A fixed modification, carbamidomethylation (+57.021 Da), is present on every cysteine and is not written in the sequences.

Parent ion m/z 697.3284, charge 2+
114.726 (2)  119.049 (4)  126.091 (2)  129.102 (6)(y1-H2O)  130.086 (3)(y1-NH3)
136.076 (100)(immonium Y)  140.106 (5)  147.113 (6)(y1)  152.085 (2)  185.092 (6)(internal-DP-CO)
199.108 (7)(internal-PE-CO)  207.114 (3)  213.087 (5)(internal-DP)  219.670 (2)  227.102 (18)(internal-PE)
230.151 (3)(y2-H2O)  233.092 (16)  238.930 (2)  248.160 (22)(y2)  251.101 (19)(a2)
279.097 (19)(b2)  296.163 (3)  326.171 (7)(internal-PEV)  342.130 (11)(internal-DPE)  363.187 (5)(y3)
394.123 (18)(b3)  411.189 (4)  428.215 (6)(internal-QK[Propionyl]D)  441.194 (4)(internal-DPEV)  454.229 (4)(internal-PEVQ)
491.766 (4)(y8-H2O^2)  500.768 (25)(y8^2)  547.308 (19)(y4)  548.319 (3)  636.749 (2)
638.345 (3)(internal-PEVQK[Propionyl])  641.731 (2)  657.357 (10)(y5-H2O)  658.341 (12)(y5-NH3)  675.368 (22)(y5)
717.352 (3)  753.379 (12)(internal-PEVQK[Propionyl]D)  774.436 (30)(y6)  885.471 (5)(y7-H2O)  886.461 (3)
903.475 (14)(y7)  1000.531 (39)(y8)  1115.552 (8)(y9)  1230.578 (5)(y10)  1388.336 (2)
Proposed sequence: YDDPEVQK[Propionyl]DTK
Estimated confidence: highly likely, 90%
Not ruled out: none close
Mods: propionylation on K8
Formula: C60H92N14O24
Error: +1.0 ppm
Bond coverage: 10 of 10
Species: Mus musculus
Order taken from the database: none

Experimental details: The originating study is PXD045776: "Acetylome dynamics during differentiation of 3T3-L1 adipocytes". The sample comes from Mus musculus. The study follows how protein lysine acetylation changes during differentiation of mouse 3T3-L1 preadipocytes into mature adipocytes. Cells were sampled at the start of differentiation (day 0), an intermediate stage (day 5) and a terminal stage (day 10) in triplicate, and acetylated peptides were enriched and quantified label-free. Sample details: strain: 3T3-L1; material: differentiating adipocyte cells; extract: acetyl-lysine peptide immunoaffinity enrichment. The proteins had been digested by trypsin. The measurements were made on Q Exactive HF.